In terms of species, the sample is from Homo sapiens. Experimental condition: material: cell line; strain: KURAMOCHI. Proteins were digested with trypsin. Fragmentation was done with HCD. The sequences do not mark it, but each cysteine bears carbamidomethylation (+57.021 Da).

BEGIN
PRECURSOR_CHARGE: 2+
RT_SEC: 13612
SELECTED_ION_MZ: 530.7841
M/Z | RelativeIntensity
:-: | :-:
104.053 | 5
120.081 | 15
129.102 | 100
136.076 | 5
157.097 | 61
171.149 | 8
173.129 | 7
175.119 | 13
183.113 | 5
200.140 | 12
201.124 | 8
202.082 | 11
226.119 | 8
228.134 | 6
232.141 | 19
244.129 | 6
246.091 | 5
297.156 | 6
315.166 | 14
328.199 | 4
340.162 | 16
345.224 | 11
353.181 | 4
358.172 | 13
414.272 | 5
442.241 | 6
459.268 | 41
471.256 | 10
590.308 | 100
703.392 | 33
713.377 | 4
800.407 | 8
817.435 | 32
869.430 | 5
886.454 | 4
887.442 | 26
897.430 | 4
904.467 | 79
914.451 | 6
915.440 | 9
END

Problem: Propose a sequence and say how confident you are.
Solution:
1. (+43.01)-LSNLMNLGR (prob. 99%)

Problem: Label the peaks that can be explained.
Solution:
104.053	imm(M)
129.102	a1
157.097	b1
175.119	y1
200.140	internal NL-CO
202.082	internal SN
226.119	b2-H2O
228.134	internal NL
232.141	y2
244.129	b2
246.091	internal MN
297.156	internal SNL-H2O
315.166	internal SNL
328.199	y3-NH3
340.162	b3-H2O
345.224	y3
358.172	b3
442.241	y4-NH3
459.268	y4
471.256	b4
590.308	y5
703.392	y6
800.407	y7-NH3
817.435	y7
886.454	b8
887.442	y8-NH3
904.467	y8